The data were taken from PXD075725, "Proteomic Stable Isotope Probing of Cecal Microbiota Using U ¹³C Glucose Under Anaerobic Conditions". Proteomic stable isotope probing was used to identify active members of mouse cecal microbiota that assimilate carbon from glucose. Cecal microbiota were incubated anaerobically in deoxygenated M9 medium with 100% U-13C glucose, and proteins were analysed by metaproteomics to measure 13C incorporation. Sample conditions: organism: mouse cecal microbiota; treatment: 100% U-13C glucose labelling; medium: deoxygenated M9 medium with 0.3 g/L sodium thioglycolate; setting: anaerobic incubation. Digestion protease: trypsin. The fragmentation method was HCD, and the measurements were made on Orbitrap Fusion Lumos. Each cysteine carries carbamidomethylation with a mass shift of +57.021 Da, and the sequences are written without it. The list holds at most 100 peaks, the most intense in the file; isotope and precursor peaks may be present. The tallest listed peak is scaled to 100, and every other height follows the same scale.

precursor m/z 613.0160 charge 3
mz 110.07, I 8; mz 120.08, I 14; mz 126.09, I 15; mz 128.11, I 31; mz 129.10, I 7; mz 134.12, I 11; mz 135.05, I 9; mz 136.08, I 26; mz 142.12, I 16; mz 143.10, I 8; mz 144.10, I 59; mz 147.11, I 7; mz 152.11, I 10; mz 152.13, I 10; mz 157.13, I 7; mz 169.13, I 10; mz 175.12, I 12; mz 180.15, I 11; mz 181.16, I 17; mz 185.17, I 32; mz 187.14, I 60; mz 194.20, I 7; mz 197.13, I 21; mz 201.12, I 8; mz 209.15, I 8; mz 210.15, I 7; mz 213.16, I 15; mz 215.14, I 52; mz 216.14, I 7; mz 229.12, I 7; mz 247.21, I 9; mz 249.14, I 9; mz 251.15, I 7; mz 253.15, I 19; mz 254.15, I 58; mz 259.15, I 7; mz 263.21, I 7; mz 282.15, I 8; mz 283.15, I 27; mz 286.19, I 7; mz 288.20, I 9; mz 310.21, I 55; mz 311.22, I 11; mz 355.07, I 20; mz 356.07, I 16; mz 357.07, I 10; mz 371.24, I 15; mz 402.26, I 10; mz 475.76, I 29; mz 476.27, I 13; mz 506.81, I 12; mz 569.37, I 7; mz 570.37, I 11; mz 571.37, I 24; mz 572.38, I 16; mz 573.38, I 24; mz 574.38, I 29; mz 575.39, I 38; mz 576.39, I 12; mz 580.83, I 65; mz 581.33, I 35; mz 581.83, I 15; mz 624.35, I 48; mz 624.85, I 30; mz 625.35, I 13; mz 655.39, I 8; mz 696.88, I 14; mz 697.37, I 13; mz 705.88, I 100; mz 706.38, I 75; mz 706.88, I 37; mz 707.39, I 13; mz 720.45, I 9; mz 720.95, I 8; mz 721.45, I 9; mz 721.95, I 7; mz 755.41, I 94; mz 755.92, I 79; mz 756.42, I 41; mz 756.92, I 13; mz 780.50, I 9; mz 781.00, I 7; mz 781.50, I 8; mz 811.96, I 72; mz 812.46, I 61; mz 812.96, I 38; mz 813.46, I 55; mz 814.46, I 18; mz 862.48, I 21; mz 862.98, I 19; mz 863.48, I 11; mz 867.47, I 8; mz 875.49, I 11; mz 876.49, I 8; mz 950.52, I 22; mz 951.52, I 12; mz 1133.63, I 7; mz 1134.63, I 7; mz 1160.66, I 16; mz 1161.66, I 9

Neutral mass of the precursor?
The neutral mass is 1836.026 Da, from (m/z − 1.00728) × 3.

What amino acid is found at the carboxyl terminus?
R, that is, arginine.

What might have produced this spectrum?
LTIVYSPLHGTGNIPVR [confident, 99%]

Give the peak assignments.
y1 +R = 175.12, y3 +PV = 371.24, y6 +GNI = 655.39, y9 +HGT = 950.52, y9 2+ = 475.76, y11 +PL = 1160.66, y11 2+ = 580.83, y12 2+ +S = 624.35, y13 2+ +Y = 705.88, y14 2+ +V = 755.41, y15 2+ +I = 811.96, y16 2+ +T = 862.48, b2 +LT = 215.14, y13-H2O 2+ = 696.88, b2-H2O = 197.13, b3-H2O = 310.21, a2 = 187.14, int IV-CO = 185.17, int IV = 213.16, immonium H = 110.07, immonium Y = 136.08, b2 M+1 = 216.14, b3-H2O M+1 = 311.22, y9 2+ M+1 = 476.27, y11 2+ M+1 = 581.33, y11 2+ M+2 = 581.83, y12 2+ M+1 = 624.85, y12 2+ M+2 = 625.35, y13-H2O 2+ M+1 = 697.37, y13 2+ M+1 = 706.38, y13 2+ M+2 = 706.88, y13 2+ M+3 = 707.39, y14 2+ M+1 = 755.92, y14 2+ M+2 = 756.42, y14 2+ M+3 = 756.92, y15 2+ M+1 = 812.46, y15 2+ M+2 = 812.96, y15 2+ M+3 = 813.46, y16 2+ M+1 = 862.98, y16 2+ M+2 = 863.48, y9 M+1 = 951.52, y11 M+1 = 1161.66

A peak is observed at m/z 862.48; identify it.
mz=862.48; ion=y16 2+; description=the last 16 residues (TIVYSPLHGTGNIPVR), charge 2+

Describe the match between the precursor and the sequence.
The computed m/z is 613.0159; the error is therefore +0.2 ppm.